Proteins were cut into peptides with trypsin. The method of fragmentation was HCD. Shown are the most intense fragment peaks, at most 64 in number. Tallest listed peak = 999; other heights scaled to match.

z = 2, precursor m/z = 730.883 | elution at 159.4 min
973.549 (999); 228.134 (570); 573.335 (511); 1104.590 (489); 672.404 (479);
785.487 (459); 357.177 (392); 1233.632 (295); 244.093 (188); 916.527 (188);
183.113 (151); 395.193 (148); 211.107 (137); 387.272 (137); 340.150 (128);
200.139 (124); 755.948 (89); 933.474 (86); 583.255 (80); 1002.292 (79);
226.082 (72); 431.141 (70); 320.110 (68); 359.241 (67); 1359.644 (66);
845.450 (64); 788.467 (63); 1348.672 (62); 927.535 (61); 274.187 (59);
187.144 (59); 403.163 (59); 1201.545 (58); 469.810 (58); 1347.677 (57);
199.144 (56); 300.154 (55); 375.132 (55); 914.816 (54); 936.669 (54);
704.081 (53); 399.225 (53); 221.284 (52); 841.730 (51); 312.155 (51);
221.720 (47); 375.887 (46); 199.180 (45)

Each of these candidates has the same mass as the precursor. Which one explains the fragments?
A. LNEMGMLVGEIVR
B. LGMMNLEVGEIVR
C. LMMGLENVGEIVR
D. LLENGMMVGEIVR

A - LNEMGMLVGEIVR. The b and y ions that match come to 12 for A, 5 for B, 5 for C and 5 for D.

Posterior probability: 99%
Labelled peaks: 200.139 -> a2+ | 211.107 -> b2-NH3+ | 226.082 -> internal-NE-H2O | 228.134 -> b2+ | 244.093 -> internal-NE | 274.187 -> y2+ | 300.154 -> internal-GEI | 320.110 -> internal-MGM | 340.150 -> b3-NH3+ | 357.177 -> b3+ | 375.132 -> internal-NEM | 387.272 -> y3+ | 399.225 -> internal-LVGE | 573.335 -> y5+ | 672.404 -> y6+ | 785.487 -> y7+ | 916.527 -> y8+ | 973.549 -> y9+ | 1104.590 -> y10+ | 1233.632 -> y11+ | 1347.677 -> y12+ | 1348.672 -> y12+ isotope